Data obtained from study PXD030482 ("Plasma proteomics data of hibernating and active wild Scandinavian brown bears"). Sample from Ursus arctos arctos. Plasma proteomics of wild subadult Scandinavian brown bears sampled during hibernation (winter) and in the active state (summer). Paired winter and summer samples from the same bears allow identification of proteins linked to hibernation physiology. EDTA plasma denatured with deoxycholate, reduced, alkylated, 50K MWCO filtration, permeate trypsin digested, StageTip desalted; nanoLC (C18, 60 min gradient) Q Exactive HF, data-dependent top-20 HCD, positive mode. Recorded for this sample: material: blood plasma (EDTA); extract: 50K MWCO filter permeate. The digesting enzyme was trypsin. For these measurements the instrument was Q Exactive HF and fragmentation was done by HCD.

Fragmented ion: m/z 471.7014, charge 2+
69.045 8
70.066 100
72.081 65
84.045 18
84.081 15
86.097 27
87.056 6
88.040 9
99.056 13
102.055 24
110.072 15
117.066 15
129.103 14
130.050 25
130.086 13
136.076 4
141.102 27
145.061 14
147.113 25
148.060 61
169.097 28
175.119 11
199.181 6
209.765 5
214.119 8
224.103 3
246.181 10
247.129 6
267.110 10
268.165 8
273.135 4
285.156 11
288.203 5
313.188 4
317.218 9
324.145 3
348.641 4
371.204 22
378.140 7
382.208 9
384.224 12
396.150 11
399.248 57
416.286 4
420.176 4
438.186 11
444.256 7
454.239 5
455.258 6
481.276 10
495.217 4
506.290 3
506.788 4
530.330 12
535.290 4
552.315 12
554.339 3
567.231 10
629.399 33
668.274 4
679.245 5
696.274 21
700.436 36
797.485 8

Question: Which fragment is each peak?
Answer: 148.060: y1 +E; 247.129: y2 +V; 438.186: b3 +NWH; 567.231: b4 +E; 696.274: b5 +E; 348.641: b5²⁺; 130.050: y1-H2O; 420.176: b3-H2O; 679.245: b5-NH3; 87.056: a1; 273.135: a2; 668.274: a5; 378.140: int HEE-H2O; 396.150: int HEE; 495.217: int HEEV; 72.081: Imm-V; 84.045: Imm-E-H2O; 102.055: Imm-E; 110.072: Imm-H

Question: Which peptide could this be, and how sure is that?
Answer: NWHEEVE
Confidence: 85%

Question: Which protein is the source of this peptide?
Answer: Apolipoprotein A-I (APOA1, A0A452S0P0, Ursus americanus), residues 130 to 136 (not unique: other genes encoding it, 1).